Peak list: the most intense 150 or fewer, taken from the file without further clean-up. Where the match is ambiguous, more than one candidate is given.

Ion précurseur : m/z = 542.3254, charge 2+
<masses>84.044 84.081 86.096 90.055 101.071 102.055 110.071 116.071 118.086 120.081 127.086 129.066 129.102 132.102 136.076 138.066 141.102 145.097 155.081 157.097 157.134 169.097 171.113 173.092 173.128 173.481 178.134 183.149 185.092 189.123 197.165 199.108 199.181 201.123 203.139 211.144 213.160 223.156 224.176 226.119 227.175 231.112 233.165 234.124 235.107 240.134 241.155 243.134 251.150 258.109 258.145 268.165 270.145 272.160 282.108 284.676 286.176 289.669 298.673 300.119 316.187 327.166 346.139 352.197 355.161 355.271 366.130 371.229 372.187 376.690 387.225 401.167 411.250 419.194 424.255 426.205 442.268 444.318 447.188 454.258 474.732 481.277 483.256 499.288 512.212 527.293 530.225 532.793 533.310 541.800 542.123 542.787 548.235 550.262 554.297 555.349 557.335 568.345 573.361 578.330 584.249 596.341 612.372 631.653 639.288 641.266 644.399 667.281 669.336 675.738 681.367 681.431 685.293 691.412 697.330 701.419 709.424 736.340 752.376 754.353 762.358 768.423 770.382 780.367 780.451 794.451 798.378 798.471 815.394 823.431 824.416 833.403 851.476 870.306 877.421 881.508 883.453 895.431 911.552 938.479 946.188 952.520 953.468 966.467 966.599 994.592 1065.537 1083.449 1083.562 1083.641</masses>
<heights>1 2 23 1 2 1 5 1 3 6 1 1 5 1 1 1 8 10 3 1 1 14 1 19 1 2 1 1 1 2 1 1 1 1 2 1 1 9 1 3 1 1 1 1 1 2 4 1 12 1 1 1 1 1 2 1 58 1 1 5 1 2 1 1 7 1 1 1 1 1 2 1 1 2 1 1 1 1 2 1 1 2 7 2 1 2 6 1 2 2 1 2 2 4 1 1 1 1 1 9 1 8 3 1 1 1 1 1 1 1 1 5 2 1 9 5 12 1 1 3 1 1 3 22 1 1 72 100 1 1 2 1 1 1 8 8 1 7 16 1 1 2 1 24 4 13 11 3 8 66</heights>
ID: TALPGAEKLLA, probability 99%
Mods: none | Chemical formula: C49H86N12O15 | Theoretical neutral mass: 1082.6336 Da | Error: +2.5 ppm | Bond coverage: 9 of 10 | Source protein: Zinc finger protein 703 (ZNF703, Q9H7S9) | Location: 485-495 | Precursor neutral mass: 1082.636 Da | Order not fixed by the main ion series: T1-A2
Assignments: 84.04 [Imm-E-H2O]; 84.08 [Imm-K-NH3]; 86.10 [Imm-L/I]; 90.06 [y1]; 102.06 [Imm-E]; 145.10 [a2]; 155.08 [b2-H2O]; 173.09 [b2]; 203.14 [y2]; 226.12 [internal-PGA]; 258.11 [internal-GAE]; 268.17 [b3-H2O]; 286.18 [b3]; 355.16 [internal-PGAE]; 355.27 [internal-KLL]; 371.23 [internal-EKL]; 442.27 [internal-AEKL]; 444.32 [y4]; 483.26 [internal-PGAEK]; 555.35 [y5-H2O]; 573.36 [y5]; 596.34 [internal-PGAEKL]; 644.40 [y6]; 701.42 [y7]; 768.42 [b8]; 798.47 [y8]; 881.51 [b9]; 911.55 [y9]; 966.60 [a10]; 994.59 [b10]; 1083.64 [prec]

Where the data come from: The sample originates from Homo sapiens. No digest: the peptides were measured without adding a protease. Tandem mass spectra were obtained on Orbitrap Fusion.